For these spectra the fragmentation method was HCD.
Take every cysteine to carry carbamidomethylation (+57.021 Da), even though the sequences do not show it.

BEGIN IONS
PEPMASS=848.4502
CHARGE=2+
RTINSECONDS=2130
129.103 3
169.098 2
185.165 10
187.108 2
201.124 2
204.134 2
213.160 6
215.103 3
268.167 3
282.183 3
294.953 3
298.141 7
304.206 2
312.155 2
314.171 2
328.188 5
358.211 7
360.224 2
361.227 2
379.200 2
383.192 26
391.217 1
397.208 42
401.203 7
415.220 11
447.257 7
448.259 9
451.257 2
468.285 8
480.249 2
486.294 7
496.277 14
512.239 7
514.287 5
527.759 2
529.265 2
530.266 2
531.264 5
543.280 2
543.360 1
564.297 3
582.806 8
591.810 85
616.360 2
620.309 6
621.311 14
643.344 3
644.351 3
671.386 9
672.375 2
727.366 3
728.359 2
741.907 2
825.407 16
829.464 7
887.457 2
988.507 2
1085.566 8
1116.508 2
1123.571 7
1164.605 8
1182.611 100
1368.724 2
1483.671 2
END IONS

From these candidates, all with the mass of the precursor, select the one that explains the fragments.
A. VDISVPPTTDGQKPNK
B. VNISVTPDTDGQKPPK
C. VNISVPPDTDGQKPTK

A, namely VDISVPPTTDGQKPNK. Matching b and y ions: 13 for A, 1 for B and 1 for C.

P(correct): 99%
Labelled peaks:
1182.61: y11
591.81: y11^2+
397.21: b4-H2O
496.28: b5-H2O
415.22: b4
671.39: y6
1164.61: y11-H2O
582.81: y11-H2O^2+
1085.57: y10
358.21: y3
486.29: a5
512.24: int(PPTTD)
514.29: b5
328.19: b3
215.10: b2
129.10: y1-H2O
1368.72: y13
887.46: y8
201.12: int(IS)
543.28: y10^2+
187.11: a2
988.51: y9